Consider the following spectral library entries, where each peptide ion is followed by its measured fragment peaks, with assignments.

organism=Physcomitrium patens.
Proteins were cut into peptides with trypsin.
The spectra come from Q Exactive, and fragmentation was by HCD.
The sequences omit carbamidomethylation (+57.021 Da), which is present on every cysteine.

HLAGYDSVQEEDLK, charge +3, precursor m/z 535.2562
#1 [101.07, 10] <Imm-Q>
#2 [103.05, 9]
#3 [105.07, 6]
#4 [117.07, 5]
#5 [120.08, 6]
#6 [129.10, 11] <y1-H2O>
#7 [130.09, 7] <y1-NH3>
#8 [136.08, 40] <Imm-Y>
#9 [137.07, 11]
#10 [143.12, 7]
#11 [147.11, 8] <y1>
#12 [154.81, 5]
#13 [158.13, 13]
#14 [159.09, 26]
#15 [159.13, 100]
#16 [161.47, 5]
#17 [179.11, 6]
#18 [186.12, 5]
#19 [187.09, 6]
#20 [187.12, 50]
#21 [187.16, 10]
#22 [189.09, 7]
#23 [215.08, 7]
#24 [215.15, 7]
#25 [216.10, 12]
#26 [217.08, 7]
#27 [220.37, 6]
#28 [235.12, 13]
#29 [241.08, 6]
#30 [251.15, 11] <b2>
#31 [260.20, 13] <y2>
#32 [276.16, 9]
#33 [277.16, 20]
#34 [301.20, 16]
#35 [317.16, 6] <y5 2+>
#36 [341.11, 7]
#37 [379.21, 7] <b4>
#38 [391.24, 11]
#39 [392.19, 6]
#40 [404.21, 6]
#41 [454.20, 7]
#42 [478.23, 7]
#43 [521.28, 9]
#44 [542.27, 7] <b5>
#45 [603.65, 6]
#46 [619.30, 5]
#47 [633.31, 9] <y5>
#48 [643.35, 29]
#49 [650.33, 6]
#50 [651.31, 14]
#51 [657.30, 14] <b6>
#52 [726.32, 12] <b7-H2O>
#53 [741.39, 13]
#54 [744.33, 22] <b7>
#55 [745.35, 7]
#56 [752.36, 11]
#57 [753.36, 46]
#58 [761.37, 12] <y6>
#59 [762.36, 8]
#60 [806.41, 18]
#61 [865.39, 13]
#62 [882.41, 25]
#63 [883.40, 47]
Probability: 0.99

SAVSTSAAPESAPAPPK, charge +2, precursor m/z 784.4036
#1 [118.27, 12]
#2 [136.08, 16]
#3 [140.29, 12]
#4 [142.72, 12]
#5 [152.93, 15]
#6 [157.13, 15]
#7 [159.08, 29] <b2>
#8 [185.13, 24]
#9 [187.11, 18] <int VS>
#10 [222.13, 15]
#11 [227.10, 11] <int PE>
#12 [258.14, 17] <b3>
#13 [266.11, 13]
#14 [278.83, 14]
#15 [333.86, 13]
#16 [335.93, 15]
#17 [341.22, 62] <y3>
#18 [413.49, 12]
#19 [421.65, 15]
#20 [436.61, 12]
#21 [509.31, 24] <y5>
#22 [766.17, 14]
#23 [838.41, 14]
#24 [872.33, 15]
#25 [893.48, 100] <y9>
#26 [949.47, 16]
#27 [964.51, 45] <y10>
#28 [967.40, 22]
#29 [1035.55, 29] <y11>
#30 [1122.58, 27] <y12>
#31 [1571.87, 17]
Probability: 0.99

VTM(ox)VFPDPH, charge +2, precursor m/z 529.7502
#1 [101.07, 10]
#2 [110.07, 19] <Imm-H>
#3 [120.08, 18] <Imm-F>
#4 [121.08, 14]
#5 [126.87, 7]
#6 [131.06, 8]
#7 [136.08, 70]
#8 [137.07, 11]
#9 [145.11, 12]
#10 [156.08, 37] <y1>
#11 [161.11, 15]
#12 [171.11, 11]
#13 [173.09, 16]
#14 [173.13, 19] <a2>
#15 [179.11, 21]
#16 [185.13, 8]
#17 [185.17, 10]
#18 [199.12, 16]
#19 [201.09, 62]
#20 [201.12, 9] <b2>
#21 [210.18, 9]
#22 [213.16, 9]
#23 [217.13, 78]
#24 [227.12, 15]
#25 [230.50, 7]
#26 [231.17, 14]
#27 [235.12, 37] <y2-H2O>
#28 [245.13, 42]
#29 [253.13, 83] <y2>
#30 [254.15, 9]
#31 [282.14, 11]
#32 [300.15, 36]
#33 [309.15, 69]
#34 [329.15, 17]
#35 [336.86, 7]
#36 [348.16, 15] <b3>
#37 [397.20, 16]
#38 [425.17, 11]
#39 [465.21, 23] <y4>
#40 [525.24, 30]
#41 [612.28, 26] <y5>
#42 [625.30, 26]
#43 [711.35, 16] <y6>
#44 [712.34, 8]
#45 [713.33, 100]
#46 [813.40, 52]
Probability: 0.99